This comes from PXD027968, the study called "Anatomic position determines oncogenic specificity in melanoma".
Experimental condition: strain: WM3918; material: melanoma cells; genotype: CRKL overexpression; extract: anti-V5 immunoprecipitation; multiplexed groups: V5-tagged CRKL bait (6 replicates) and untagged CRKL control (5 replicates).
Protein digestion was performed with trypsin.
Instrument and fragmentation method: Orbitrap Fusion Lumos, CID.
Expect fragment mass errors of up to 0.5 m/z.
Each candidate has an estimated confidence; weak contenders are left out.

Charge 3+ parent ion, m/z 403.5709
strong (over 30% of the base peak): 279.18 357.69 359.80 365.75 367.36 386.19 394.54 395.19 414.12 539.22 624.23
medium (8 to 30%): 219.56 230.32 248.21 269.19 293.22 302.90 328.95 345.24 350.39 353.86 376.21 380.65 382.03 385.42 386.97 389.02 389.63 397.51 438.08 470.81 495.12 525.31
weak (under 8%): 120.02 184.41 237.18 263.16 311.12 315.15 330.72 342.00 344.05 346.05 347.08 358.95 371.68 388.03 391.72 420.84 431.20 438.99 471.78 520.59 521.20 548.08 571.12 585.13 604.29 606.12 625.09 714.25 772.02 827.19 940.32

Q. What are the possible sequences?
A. [TMT6plex]-HAFEIIHL - near certain

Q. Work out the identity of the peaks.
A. imm F 120.02, b2++ 219.56, y4++ 248.21, y2 269.19, b3++ 293.22, b4++ 357.69, b7+++ 359.80, y3 382.03, y6++ 386.19, parent-H2O+++ 397.51, b5++ 414.12, b2 438.08, b2 iso1 438.99, b6++ 470.81, y4 495.12, b7++ 539.22, b3 585.13, y5 624.23, y5 iso1 625.09, b4 714.25, b5 827.19, b6 940.32

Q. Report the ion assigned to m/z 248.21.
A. That's y4++ at m/z 248.21, in other words the last 4 residues (IIHL), charge 2+.

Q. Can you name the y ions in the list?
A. y2, y3, y4, y5 and y6.